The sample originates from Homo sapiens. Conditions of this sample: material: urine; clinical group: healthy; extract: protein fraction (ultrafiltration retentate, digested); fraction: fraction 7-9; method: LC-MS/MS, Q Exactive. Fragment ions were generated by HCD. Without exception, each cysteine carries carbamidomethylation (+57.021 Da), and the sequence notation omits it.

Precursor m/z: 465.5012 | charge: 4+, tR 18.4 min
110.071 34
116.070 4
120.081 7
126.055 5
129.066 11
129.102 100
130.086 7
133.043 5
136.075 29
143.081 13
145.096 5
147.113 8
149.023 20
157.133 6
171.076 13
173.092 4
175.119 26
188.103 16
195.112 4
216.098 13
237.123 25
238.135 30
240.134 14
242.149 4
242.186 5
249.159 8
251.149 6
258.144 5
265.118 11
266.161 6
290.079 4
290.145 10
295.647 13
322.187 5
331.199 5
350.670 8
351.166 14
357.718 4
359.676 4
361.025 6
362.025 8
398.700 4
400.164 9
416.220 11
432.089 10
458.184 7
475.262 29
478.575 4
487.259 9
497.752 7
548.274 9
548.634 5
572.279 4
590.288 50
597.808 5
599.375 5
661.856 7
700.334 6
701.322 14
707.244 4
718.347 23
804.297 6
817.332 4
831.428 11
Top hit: NTALHKVTYLQN(deam)GKDR [confident, 99%]
Modifications: deamidation on N12
Chemical formula: C80H131N25O26
Theoretical neutral mass: 1857.9697 Da
Precursor error: +3.2 ppm
Intensity explained: 59%
Backbone bonds with an ion: 12 of 15
Precursor neutral mass: 1857.976 Da
Order taken from the database: N1-T2, A3-L4, G13-K14
Fragment annotation:
m/z 590.29: y5
m/z 110.07: Imm-H
m/z 238.14: y4++
m/z 136.08: Imm-Y
m/z 475.26: y4
m/z 175.12: y1
m/z 237.12: internal TY-CO
m/z 718.35: y6
m/z 188.10: a2
m/z 701.32: y6-NH3
m/z 351.17: y6-NH3++
m/z 295.65: y5++
m/z 216.10: b2
m/z 265.12: internal TY
m/z 831.43: y7
m/z 416.22: y7++
m/z 290.15: y2
m/z 487.26: y12+++
m/z 548.27: y9++
m/z 350.67: y6-H2O++
m/z 497.75: y8++
m/z 661.86: y11++
m/z 251.15: internal LH
m/z 266.16: internal HK
m/z 700.33: y6-H2O
m/z 597.81: y10++
m/z 145.10: internal TA-CO
m/z 322.19: internal ALH
m/z 548.63: y14+++
m/z 242.15: internal LQ
m/z 572.28: y5-H2O
m/z 359.68: y6++
m/z 173.09: internal TA